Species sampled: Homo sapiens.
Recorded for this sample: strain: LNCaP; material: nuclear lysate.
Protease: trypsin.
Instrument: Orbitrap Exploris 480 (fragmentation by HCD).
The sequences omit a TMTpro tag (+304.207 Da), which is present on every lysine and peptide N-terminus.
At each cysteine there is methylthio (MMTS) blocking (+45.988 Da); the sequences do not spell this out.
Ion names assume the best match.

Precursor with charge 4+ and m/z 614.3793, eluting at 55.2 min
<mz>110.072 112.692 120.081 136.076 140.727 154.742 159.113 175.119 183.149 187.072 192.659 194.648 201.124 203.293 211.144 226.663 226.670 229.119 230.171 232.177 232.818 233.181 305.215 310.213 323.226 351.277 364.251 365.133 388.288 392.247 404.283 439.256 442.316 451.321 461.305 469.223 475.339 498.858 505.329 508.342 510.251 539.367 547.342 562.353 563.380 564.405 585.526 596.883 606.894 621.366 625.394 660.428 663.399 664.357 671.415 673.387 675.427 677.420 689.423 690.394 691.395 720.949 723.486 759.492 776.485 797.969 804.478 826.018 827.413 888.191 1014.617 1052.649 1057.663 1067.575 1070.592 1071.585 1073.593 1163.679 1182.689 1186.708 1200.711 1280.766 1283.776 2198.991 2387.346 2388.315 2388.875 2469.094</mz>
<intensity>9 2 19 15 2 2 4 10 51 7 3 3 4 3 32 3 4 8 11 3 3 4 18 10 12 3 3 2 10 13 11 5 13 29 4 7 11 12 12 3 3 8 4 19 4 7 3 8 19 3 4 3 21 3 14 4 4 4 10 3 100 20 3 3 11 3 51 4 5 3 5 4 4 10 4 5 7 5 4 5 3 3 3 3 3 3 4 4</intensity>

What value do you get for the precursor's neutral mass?
Multiplying (m/z − 1.00728) by 4 gives a neutral mass of 2453.488 Da.

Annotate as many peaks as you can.
451.321,y1+ +K
442.316,y2++ +K
498.858,y3++ +I
563.380,y4++ +E
606.894,y5++ +S
671.415,y6++ +E
720.949,y7++ +V
826.018,y9++ +PI
392.247,b1+ +S
505.329,b2+ +L
562.353,b3+ +G
691.395,b4+ +E
804.478,b5+ +I
1014.617,b7+ +PI
673.387,b4-H2O+
364.251,a1+
663.399,a4+
776.485,a5+
310.213,int. PIV
439.256,int. PIVE
305.215,whole tag

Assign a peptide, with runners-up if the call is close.
#1 SLGEIPIVESEIKK: 0.99

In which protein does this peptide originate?
Coatomer subunit beta (COPB1, P53618), residues 482 to 495.

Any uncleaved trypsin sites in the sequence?
Yes: after K13 (1 in all).

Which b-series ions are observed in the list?
b1, b2, b3, b4, b5 and b7.

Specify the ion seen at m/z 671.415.
The ion y6++ gives the peak at m/z 671.415; it corresponds to the last 6 residues (ESEIKK), charge 2+.